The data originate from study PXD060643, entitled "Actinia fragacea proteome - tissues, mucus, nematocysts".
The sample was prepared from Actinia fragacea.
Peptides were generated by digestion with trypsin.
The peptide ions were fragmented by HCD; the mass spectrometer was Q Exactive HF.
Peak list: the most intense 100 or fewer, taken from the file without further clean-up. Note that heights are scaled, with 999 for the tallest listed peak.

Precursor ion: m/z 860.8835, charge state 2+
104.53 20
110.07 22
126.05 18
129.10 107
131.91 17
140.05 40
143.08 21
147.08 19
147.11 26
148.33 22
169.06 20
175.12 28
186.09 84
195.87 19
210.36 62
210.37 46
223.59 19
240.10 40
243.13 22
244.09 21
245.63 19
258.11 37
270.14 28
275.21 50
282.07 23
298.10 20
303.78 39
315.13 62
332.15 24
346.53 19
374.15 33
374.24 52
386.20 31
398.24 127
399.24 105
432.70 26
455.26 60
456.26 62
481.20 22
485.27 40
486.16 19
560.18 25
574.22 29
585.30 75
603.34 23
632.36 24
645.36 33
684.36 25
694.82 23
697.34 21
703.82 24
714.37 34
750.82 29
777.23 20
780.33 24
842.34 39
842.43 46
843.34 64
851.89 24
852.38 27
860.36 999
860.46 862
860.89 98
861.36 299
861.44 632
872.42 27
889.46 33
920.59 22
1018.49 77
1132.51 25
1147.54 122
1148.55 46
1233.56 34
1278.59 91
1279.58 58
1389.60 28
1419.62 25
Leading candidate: ANEQMEEQEDEIKK 99%
Mods: none
Elemental formula: C69H113N19O30S
Theoretical neutral mass: 1719.7621 Da
Share of listed intensity explained: 19%
Bonds covered: 9 of 13
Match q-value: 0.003
Residues whose order the peaks leave open: A1-N2, Q8-E9, D10-I12
Marked peaks:
| m/z | ion |
|---|---|
| 129.10 | y1-18 |
| 147.11 | y1 |
| 169.06 | b2-17 |
| 186.09 | b2 |
| 275.21 | y2 |
| 298.10 | b3-17 |
| 315.13 | b3 |
| 574.22 | b5 |
| 632.36 | y5 |
| 694.82 | y11-18(2+) |
| 703.82 | y11(2+) |
| 852.38 | p-17(2+) |
| 860.89 | p(2+) |
| 889.46 | y7 |
| 1018.49 | y8 |
| 1147.54 | y9 |
| 1148.55 | y9+i |
| 1278.59 | y10 |
| 1279.58 | y10+i |
| 1389.60 | y11-17 |